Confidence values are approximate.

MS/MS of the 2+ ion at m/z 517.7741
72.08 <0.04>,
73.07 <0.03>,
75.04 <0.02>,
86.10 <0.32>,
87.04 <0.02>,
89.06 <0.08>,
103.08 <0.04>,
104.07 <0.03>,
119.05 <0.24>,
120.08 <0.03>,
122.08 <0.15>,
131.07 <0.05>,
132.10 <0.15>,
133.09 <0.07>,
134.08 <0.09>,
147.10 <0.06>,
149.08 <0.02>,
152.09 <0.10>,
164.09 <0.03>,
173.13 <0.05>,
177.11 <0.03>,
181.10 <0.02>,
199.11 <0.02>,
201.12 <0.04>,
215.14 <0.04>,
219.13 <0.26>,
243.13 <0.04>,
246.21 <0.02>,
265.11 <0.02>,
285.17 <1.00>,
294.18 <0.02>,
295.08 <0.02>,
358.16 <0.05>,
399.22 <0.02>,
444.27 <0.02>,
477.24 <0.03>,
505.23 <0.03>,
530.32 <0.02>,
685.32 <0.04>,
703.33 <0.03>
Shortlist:
1. LEDFPTISL: 0.99
Mods: none
Chemical formula: C48H75N9O16
Precursor mass error: +0.5 ppm
Explained intensity: 33%
Backbone bonds with an ion: 6 of 8
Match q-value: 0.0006
Observed mass: 1033.534 Da
Stretches of unproven order: L1-E2, P5-T6
Marked peaks: 86.10 (L/I immonium) | 120.08 (F immonium) | 132.10 (y1) | 201.12 (y2-H2O) | 215.14 (a2) | 219.13 (y2) | 243.13 (b2) | 358.16 (b3) | 399.22 (internal PTIS) | 477.24 (a4) | 505.23 (b4) | 530.32 (y5) | 685.32 (b6-H2O) | 703.33 (b6)

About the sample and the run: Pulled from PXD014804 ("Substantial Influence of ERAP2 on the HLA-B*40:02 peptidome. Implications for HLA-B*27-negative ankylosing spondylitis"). The origin of the sample is Homo sapiens. The sample: strain: HMy2.C1R transfected with HLA-B*40:02; material: B lymphoblastoid cells; extract: HLA class I-bound peptides (W6/32 immunoaffinity, acid elution). Peptides analyzed as is, no protease digest. Measured on Q Exactive (HCD).